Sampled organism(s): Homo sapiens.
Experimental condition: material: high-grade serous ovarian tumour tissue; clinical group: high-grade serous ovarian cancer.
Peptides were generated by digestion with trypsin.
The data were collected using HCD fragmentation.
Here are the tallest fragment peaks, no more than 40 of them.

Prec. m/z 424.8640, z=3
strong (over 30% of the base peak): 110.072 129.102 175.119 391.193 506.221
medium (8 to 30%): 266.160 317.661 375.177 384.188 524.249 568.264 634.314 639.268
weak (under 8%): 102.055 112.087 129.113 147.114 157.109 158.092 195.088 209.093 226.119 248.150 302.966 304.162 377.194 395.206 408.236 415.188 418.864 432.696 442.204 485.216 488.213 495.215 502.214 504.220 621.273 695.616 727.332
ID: HKEEDKN(deam)SER (confidence 99%)
Formula: C50H81N17O22
Share of listed intensity explained: 79%
Source protein: Bcl-2-associated transcription factor 1 (BCLAF1, Q9NYF8)
Protein positions: 478-487
Organism: Homo sapiens
Order not shown by the fragments: none
Fragment matches: 175.119 y1; 304.162 y2; 391.193 y3; 506.221 y4; 634.314 y5; 317.661 y5²⁺; 375.177 y6²⁺; 504.220 y8²⁺; 568.264 y9²⁺; 266.160 b2; 395.206 b3; 524.249 b4; 639.268 b5; 384.188 b6²⁺; 485.216 b8²⁺; 157.109 y1-H2O; 158.092 y1-NH3; 488.213 y4-H2O; 495.215 y8-H2O²⁺; 248.150 b2-H2O; 377.194 b3-H2O; 621.273 b5-H2O; 432.696 b7-H2O²⁺; 418.864 precursor-H2O³⁺; 502.214 internal KEED; 102.055 E immonium; 110.072 H immonium; 112.087 R-NH3 immonium; 129.113 R immonium